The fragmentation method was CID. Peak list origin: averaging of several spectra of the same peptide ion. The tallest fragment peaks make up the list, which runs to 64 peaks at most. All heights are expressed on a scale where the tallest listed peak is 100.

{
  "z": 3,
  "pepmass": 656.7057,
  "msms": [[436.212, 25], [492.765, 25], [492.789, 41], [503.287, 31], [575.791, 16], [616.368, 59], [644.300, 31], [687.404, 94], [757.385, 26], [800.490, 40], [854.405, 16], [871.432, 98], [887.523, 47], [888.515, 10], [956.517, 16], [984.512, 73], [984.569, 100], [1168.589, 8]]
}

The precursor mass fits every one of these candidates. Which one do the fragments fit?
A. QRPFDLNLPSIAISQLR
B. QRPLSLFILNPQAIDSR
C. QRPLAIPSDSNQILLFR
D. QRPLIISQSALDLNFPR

Candidate A.

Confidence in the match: 99%
Ion assignments: 503.29 is y4 | 616.37 is y5 | 687.40 is y6 | 800.49 is y7 | 887.52 is y8 | 984.57 is y9 | 492.79 is y9^2+ | 644.30 is b5 | 757.39 is b6 | 871.43 is b7 | 436.21 is b7^2+ | 984.51 is b8 | 492.77 is b8^2+ | 1168.59 is b10 | 854.41 is b7-NH3 | 575.79 is b10-H2O^2+ | 956.52 is a8 | 888.52 is y8 13C